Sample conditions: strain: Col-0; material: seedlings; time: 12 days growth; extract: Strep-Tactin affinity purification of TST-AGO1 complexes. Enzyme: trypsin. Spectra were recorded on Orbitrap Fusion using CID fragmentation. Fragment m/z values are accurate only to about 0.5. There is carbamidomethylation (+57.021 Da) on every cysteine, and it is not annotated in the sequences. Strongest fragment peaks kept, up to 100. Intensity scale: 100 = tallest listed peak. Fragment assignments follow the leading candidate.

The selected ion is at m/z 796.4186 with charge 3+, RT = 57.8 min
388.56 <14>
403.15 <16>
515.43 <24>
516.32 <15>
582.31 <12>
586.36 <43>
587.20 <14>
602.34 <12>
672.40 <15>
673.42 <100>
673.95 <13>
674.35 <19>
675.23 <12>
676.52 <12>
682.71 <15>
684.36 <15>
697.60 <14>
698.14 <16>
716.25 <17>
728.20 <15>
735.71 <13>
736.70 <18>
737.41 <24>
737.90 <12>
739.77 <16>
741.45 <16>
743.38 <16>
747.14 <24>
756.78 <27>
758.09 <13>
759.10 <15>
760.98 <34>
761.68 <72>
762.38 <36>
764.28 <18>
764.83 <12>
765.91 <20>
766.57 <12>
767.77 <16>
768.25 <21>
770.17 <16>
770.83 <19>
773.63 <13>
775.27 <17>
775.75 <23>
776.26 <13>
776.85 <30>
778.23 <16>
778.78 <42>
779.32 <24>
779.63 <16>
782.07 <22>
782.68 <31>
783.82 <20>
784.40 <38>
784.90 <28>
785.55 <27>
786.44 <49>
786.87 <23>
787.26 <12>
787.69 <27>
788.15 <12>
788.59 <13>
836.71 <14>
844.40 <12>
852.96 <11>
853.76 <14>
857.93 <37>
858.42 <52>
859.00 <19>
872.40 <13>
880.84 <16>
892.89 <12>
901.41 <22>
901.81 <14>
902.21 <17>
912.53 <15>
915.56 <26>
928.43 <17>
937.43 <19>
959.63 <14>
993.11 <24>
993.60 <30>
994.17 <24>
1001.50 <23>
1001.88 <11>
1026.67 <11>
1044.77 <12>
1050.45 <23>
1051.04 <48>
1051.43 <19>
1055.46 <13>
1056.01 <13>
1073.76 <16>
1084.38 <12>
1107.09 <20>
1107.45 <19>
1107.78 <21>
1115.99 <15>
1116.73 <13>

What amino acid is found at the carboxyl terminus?
Arginine, symbol R.

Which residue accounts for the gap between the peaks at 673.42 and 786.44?
The residue mass of leucine or isoleucine (L/I) is 113.08, which matches the gap of 113.02.

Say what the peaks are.
- b3, 403.15
- y4, 515.43
- y5, 586.36
- y5 13C, 587.20
- b12(2+), 672.40
- y6, 673.42
- b6, 684.36
- y7, 786.44
- b15(2+), 858.42
- b16(2+), 901.41
- y8, 915.56
- y18(2+), 993.11
- b20(2+), 1107.09

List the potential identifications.
  LECPAINKQFAAEEISAQVLR	99%